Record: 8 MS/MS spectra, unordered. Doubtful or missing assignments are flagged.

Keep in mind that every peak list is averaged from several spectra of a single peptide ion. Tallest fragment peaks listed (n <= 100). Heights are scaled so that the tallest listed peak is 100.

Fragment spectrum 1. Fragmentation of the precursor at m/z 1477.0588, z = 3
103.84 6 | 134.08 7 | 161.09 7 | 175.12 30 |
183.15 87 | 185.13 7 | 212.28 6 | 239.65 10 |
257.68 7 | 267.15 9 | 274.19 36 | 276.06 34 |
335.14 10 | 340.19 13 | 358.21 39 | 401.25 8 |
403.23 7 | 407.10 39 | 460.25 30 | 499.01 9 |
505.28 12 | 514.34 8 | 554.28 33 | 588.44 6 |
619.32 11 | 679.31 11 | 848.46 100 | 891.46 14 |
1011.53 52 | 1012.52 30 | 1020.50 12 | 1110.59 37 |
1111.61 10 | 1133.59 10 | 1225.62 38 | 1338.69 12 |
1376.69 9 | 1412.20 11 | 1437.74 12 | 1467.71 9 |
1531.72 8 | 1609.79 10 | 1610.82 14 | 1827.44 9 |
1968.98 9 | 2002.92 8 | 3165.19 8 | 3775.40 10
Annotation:
  175.12 y1
  185.13 b2
  274.19 y2
  340.19 PIE internal
  358.21 PIF internal
  403.23 y3
  460.25 y4
  505.28 PIFF internal
  554.28 PIEVD internal
  619.32 PIFFN internal
  848.46 y7
  1011.53 y8
  1012.52 y8 13C
  1110.59 y9
  1225.62 y10
  1338.69 y11
  1437.74 y12
  1609.79 y14
  1610.82 y14 13C
  1968.98 y17
Possible identities: {"IAPIFFNTM[+15.9949]EDAGALPIEVDVSNLN[+0.9840]MGDVIDVYPYKGEVR": 0.35, "IAPIFFN[+0.9840]TM[+15.9949]EDAGALPIEVDVSNLNMGDVIDVYPYKGEVR": 0.30, "IAPIFFNTM[+15.9949]EDAGALPIEVDVSN[+0.9840]LNMGDVIDVYPYKGEVR": 0.10, "IAPIFFNTMEDAGALPIEVDVSNLN[+0.9840]M[+15.9949]GDVIDVYPYKGEVR": 0.10}
The fragments leave the site open.
From protein: Aconitate hydratase B (acnB, P36683)
Species: Escherichia coli

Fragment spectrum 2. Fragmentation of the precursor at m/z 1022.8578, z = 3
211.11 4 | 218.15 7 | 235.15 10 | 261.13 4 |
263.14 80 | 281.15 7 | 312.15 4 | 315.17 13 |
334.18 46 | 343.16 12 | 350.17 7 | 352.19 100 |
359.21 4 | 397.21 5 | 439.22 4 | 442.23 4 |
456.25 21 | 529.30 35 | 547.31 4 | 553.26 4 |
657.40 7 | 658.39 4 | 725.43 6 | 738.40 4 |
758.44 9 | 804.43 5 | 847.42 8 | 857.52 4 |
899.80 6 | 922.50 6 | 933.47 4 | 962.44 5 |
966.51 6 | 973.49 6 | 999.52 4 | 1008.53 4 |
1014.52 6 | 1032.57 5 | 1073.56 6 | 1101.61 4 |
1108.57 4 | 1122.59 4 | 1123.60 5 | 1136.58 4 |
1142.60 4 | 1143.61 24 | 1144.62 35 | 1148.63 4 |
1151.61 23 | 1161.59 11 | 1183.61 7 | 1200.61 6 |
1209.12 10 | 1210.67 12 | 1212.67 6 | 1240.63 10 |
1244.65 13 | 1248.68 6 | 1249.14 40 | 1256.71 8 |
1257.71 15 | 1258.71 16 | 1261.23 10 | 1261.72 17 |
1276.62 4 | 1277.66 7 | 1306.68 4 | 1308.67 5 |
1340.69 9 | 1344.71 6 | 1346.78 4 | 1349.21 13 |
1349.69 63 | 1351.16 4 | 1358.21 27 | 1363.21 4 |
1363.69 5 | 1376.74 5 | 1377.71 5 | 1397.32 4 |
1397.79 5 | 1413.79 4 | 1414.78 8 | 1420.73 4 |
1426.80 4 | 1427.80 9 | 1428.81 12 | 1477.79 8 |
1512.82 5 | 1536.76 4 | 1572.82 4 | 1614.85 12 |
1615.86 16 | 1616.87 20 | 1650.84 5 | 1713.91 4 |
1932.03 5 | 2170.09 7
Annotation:
  211.11 b2-H2O
  218.15 y2
  439.22 b4-H2O
  529.30 y5-H2O
  547.31 y5
  847.42 y8
  962.44 y9
  1136.58 y22(2+)
  1200.61 y24(2+)
  1240.63 y25-NH3(2+)
  1249.14 y25(2+)
  1276.62 y13
  1363.21 y27(2+)
  1363.69 y27(2+) 13C
Possible identities: {"IN[+0.9840]LDIPGAVAQALREDLGGTVDANN[+0.9840]DITAK": 0.55, "IN[+0.9840]LDIPGAVAQALREDLGGTVDAN[+0.9840]NDITAK": 0.35}
The fragments leave the site open.
From protein: Nicotinate-nucleotide pyrophosphorylase [carboxylating] (nadC, P30011)
Species: Escherichia coli

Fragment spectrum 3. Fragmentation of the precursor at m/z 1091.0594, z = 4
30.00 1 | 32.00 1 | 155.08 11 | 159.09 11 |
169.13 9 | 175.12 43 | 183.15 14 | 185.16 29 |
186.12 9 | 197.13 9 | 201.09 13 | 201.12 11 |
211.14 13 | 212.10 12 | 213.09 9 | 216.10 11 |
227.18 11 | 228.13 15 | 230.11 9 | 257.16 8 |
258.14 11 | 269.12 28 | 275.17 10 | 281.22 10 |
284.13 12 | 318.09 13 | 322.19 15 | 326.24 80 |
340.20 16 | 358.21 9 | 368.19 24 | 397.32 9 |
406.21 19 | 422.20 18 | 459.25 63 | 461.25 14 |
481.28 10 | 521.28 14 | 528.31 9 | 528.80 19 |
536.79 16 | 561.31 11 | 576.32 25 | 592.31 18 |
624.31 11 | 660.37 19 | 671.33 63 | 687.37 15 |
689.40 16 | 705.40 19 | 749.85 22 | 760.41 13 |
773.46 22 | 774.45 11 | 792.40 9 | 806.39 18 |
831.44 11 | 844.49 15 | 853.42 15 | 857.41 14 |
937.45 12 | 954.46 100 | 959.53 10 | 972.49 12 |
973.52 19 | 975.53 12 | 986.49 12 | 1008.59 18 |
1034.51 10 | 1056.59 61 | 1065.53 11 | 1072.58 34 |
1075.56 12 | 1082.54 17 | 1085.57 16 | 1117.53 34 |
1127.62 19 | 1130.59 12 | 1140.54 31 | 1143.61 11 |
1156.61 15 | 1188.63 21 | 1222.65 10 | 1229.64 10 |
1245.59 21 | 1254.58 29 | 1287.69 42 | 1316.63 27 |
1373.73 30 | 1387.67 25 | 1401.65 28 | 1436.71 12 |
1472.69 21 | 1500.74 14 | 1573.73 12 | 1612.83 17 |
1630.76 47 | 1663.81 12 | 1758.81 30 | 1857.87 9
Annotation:
  257.16 y2-H2O
  258.14 y2-NH3
  269.12 PGN internal
  275.17 y2
  318.09 SDD internal
  368.19 PGNV internal
  406.21 y3
  481.28 PGNVL internal
  528.80 y10(2+)
  561.31 b5
  576.32 y5
  660.37 b6
  687.37 b19(3+)
  689.40 y6
  773.46 b7
  774.45 b7 13C
  844.49 b8
  959.53 y9
  973.52 b9
  986.49 y19-H2O(2+)
  1056.59 y10
  1085.57 b20-H2O(2+)
  1127.62 y11
  1188.63 b11
  1287.69 b12
  1612.83 b15
Possible identities: {"KFGVEVIAETNVPLDPNVHQAIAM[+15.9949]VESDDVAPGNVLGIMQK": 0.70, "KFGVEVIAETNVPLDPNVHQAIAMVESDDVAPGNVLGIM[+15.9949]QK": 0.20}
The fragments leave the site open.
From protein: Protein GrpE (grpE, P09372)
Species: Escherichia coli

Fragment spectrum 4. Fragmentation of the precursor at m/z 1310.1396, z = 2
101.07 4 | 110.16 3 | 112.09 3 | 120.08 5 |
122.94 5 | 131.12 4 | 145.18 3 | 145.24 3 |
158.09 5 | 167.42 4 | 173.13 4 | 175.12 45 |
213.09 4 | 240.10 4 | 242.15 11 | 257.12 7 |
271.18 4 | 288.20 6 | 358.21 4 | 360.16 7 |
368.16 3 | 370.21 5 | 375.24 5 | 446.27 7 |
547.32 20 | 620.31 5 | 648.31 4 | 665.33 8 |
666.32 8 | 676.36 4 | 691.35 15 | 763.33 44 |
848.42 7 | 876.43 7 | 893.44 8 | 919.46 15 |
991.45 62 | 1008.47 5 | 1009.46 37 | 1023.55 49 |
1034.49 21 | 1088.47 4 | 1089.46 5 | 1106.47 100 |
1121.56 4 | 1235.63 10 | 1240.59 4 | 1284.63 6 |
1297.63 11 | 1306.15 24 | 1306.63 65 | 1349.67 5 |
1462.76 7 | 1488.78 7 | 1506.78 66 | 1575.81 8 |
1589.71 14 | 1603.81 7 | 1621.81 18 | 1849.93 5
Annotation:
  101.07 immonium Q
  112.09 immonium R-NH3
  120.08 immonium F
  158.09 y1-NH3
  175.12 y1
  242.15 b2
  271.18 y2-NH3
  288.20 y2
  358.21 y3-NH3
  360.16 PDF internal
  370.21 b3
  375.24 y3
  446.27 y4
  547.32 y5
  676.36 y6
  1023.55 y9
  1121.56 y10-NH3
  1235.63 y11
Possible identities: {"IQQQQDIDNGMLPDFISETASIR": 0.90}
Modifications: none
Cleavages seen: 10 of 22

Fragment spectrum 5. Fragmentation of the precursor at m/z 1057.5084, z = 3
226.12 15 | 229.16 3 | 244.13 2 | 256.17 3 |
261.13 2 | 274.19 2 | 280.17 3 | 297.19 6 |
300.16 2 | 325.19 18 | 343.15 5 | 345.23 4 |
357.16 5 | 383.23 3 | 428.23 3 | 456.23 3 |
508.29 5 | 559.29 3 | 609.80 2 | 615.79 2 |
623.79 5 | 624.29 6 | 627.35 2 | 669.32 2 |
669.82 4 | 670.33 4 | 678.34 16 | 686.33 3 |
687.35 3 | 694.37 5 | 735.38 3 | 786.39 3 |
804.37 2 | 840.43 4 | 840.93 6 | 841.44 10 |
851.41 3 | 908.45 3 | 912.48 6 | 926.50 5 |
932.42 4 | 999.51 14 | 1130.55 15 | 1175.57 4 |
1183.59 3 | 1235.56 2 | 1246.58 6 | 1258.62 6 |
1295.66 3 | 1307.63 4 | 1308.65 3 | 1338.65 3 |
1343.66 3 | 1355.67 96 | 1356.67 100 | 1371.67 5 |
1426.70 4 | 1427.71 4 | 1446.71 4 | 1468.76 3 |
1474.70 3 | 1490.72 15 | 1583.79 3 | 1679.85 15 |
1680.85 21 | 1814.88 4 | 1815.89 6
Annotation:
  226.12 PQ internal
  244.13 AAT internal
  256.17 b3
  274.19 y2
  300.16 GEI internal
  345.23 y3
  357.16 PQM internal
  508.29 y4
  623.79 b12(2+)
  624.29 b12(2+) 13C
  669.32 y11-H2O(2+)
  669.82 y11-NH3(2+)
  670.33 y11-NH3(2+) 13C
  678.34 y11(2+)
  694.37 y5
  804.37 b8
  840.93 y14(2+)
  841.44 y6
  908.45 b17(2+)
  912.48 y7
  932.42 b9
  999.51 y8
  1130.55 y9
  1175.57 y20-NH3(2+)
  1246.58 b12
  1258.62 y10
  1295.66 b13-CH4SO
  1338.65 y11-NH3
  1355.67 y11
  1356.67 y11 13C
  1426.70 b14-CH4SO
  1427.71 b14-CH4SO 13C
  1468.76 y12
  1490.72 b14
  1583.79 y13
  1680.85 y14
  1815.89 b17
Possible identities: {"IAATM[+15.9949]DNAQKGEIMPN[+0.9840]IPQMSAFWYAVR": 0.99}
Modifications: oxidation on M5 and deamidation on N16
Cleavages seen: 17 of 27

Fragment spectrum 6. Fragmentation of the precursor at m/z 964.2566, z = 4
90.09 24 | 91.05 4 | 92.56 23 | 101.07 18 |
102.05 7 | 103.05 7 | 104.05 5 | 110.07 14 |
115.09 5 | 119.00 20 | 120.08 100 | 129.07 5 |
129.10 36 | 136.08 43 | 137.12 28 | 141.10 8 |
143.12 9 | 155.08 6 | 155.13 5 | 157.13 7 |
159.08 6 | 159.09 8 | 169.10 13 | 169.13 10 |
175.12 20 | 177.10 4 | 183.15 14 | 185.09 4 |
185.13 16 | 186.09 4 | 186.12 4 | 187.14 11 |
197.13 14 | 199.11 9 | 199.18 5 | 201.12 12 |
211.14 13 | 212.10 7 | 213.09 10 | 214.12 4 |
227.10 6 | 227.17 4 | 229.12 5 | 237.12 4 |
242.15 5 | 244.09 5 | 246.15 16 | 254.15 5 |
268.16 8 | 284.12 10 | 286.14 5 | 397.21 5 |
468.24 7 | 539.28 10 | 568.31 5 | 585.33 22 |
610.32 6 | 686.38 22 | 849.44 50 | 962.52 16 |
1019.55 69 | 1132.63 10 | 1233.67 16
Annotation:
  101.07 immonium Q
  102.05 immonium E
  120.08 immonium F
  129.07 GA internal
  136.08 immonium Y
  175.12 y1
  183.15 PL-CO internal
  186.09 GGA internal
  186.12 NV-CO internal
  199.11 TP internal
  199.18 LL-CO internal
  211.14 PL internal
  214.12 NV internal
  227.17 LL internal
  244.09 EN internal
  246.15 y2
  286.14 N[+0.9840]GL internal
  568.31 y5-NH3
  585.33 y5
  686.38 y6
  849.44 y7
  962.52 y8
  1019.55 y9
  1132.63 y10
  1233.67 y11
Possible identities: {"ICGGAENVVKTETQQTFVN[+0.9840]GLLGFITLGIYTPLEAR": 0.75, "ICGGAEN[+0.9840]VVKTETQQTFVNGLLGFITLGIYTPLEAR": 0.15}
The fragments leave the site open.
From protein: Prophage lipoprotein Bor homolog (borD, P77330)
Species: Escherichia coli

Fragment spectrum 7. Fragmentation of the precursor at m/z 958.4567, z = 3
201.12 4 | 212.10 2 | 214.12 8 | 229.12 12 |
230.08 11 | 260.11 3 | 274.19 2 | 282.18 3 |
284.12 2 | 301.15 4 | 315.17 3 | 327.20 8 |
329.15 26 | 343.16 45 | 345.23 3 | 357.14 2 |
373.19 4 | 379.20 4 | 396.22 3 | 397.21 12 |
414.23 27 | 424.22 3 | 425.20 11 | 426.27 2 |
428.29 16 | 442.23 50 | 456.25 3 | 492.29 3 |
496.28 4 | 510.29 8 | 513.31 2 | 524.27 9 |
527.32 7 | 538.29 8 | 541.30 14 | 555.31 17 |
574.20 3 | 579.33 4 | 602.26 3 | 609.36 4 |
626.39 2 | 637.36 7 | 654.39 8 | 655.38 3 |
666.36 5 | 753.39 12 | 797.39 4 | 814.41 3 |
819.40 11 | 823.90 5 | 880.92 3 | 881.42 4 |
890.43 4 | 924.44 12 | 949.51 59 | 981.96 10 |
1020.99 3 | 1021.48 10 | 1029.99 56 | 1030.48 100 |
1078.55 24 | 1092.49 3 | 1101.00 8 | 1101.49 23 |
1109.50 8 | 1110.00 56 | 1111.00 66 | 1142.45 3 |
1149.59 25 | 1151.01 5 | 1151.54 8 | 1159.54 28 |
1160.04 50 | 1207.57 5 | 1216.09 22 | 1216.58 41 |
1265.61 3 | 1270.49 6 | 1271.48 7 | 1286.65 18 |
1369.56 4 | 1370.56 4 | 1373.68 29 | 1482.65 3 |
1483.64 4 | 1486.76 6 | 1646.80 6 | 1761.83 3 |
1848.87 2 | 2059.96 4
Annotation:
  201.12 a2
  214.12 NV internal
  229.12 b2
  230.08 DN internal
  260.11 VC[+57.0215] internal
  274.19 y2
  315.17 a3
  327.20 NVL internal
  329.15 DNV internal
  343.16 b3
  345.23 y3
  373.19 LVC[+57.0215] internal
  397.21 AEPV internal
  414.23 a4
  424.22 b4-H2O
  425.20 b4-NH3
  426.27 NVLV internal
  442.23 b4
  492.29 y4
  527.32 a5
  538.29 b5-NH3
  555.31 b5
  574.20 PN[+0.9840]SNC[+57.0215] internal
  579.33 y5
  626.39 a6
  637.36 b6-NH3
  654.39 b6
  655.38 b6 13C
  666.36 y6
  753.39 y7
  797.39 b7-NH3
  814.41 b7
  823.90 y15(2+)
  880.92 y16(2+)
  881.42 y16(2+) 13C
  924.44 y17(2+)
  949.51 y9
  981.96 y18(2+)
  1021.48 y19-H2O(2+)
  1030.48 y19(2+)
  1078.55 y10
  1101.49 y20-H2O(2+)
  1149.59 y11
  1160.04 y21(2+)
  1207.57 y22-H2O(2+)
  1216.58 y22(2+)
  1286.65 y12
  1373.68 y13
  1486.76 y14
  1646.80 y15
  2059.96 y19
Possible identities: {"IDNVLVC[+57.0215]PN[+0.9840]SNC[+57.0215]ISHAEPVSSSFAVR": 0.65, "IDNVLVC[+57.0215]PNSN[+0.9840]C[+57.0215]ISHAEPVSSSFAVR": 0.35}
The fragments leave the site open.
From protein: Aspartate carbamoyltransferase regulatory chain (pyrI, P0A7F3)
Species: Escherichia coli

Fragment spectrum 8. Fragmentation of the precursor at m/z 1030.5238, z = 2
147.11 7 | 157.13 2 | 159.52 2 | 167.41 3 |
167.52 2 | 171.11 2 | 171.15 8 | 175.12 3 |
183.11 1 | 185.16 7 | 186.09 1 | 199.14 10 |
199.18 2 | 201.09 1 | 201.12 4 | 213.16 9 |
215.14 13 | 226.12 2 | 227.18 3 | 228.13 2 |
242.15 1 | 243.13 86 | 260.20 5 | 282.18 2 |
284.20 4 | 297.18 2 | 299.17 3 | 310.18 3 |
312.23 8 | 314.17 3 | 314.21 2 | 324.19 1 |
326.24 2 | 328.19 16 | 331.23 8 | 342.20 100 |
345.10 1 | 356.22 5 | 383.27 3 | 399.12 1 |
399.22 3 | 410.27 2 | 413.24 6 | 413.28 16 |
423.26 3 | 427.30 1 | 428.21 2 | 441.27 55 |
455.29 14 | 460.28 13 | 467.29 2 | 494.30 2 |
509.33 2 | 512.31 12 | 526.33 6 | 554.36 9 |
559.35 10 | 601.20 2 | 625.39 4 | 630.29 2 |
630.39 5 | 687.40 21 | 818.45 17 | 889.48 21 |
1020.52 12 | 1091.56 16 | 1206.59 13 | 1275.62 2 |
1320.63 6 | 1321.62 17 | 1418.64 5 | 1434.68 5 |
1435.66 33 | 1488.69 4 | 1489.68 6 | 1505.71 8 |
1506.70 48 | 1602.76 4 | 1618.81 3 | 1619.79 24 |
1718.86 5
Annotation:
  147.11 y1
  171.11 AV internal
  171.15 VV-CO internal
  185.16 VI-CO internal
  186.09 AN internal
  199.14 VV internal
  201.09 EA internal
  213.16 VI internal
  215.14 a2
  228.13 GAV internal
  243.13 b2
  260.20 y2
  284.20 VIA internal
  299.17 IAN internal
  310.18 EVV-H2O internal
  312.23 VVI internal
  314.17 EAL internal
  314.21 a3
  324.19 b3-H2O
  328.19 EVV internal
  331.23 y3
  342.20 b3
  345.10 NN[+0.9840]D internal
  383.27 VVIA internal
  413.24 VEAL internal
  413.28 a4
  423.26 b4-H2O
  441.27 b4
  460.28 y4
  554.36 b5
  559.35 y5
  625.39 b6
  630.39 y6
  687.40 y7
  818.45 y8
  889.48 y9
  1020.52 y10
  1091.56 y11
  1206.59 y12
  1321.62 y13
  1418.64 y14-NH3
  1435.66 y14
  1488.69 y15-H2O
  1489.68 y15-NH3
  1506.70 y15
  1602.76 y16-NH3
  1619.79 y16
  1718.86 y17
Possible identities: {"IEVVIANN[+0.9840]DAMAMGAVEALK": 0.75, "IEVVIAN[+0.9840]NDAMAMGAVEALK": 0.25}
The fragments leave the site open.
From protein: D-galactose/methyl-galactoside binding periplasmic protein MglB (mglB, P0AEE5)
Species: Escherichia coli

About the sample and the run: Source species: Escherichia coli. Fragmentation was carried out by HCD.